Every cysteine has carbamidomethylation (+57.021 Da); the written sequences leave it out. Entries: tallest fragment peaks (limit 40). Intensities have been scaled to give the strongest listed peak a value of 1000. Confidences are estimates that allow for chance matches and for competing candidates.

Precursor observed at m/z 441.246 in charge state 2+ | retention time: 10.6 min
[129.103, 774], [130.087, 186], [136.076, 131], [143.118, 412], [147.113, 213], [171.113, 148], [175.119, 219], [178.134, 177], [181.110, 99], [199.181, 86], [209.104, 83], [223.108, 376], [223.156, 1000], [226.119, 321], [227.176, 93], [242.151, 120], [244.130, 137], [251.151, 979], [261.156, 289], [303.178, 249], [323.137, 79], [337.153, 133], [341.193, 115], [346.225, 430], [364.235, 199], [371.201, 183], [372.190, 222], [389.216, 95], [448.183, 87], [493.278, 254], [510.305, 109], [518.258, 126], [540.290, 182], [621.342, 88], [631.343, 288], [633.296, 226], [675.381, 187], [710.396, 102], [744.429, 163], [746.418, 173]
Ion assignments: y1 +K 147.11; y2 +N 261.16; y3 +Q 389.22; y4 +E 518.26; y5 +L 631.34; y6 +L 744.43; b2 +HL 251.15; b3 +L 364.24; b4 +E 493.28; b5 +Q 621.34; y1-H2O 129.10; y1-NH3 130.09; y2-NH3 244.13; y3-NH3 372.19; b3-H2O 346.23; a2 223.16; LL-CO internal 199.18; LL internal 227.18
Call: HLLEQNK
Confidence: very high, 99%
Modified residues: none
Elemental formula: C38H64N12O12
Calculated mass: 880.4767 Da
Intensity explained: 59%
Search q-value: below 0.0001
Precursor neutral mass: 880.477 Da

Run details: The sample material stems from Moorella thermoacetica ATCC 39073. The sample: strain: ATCC 39073. Digest: trypsin. Recorded with HCD fragmentation (instrument: Orbitrap Fusion Lumos).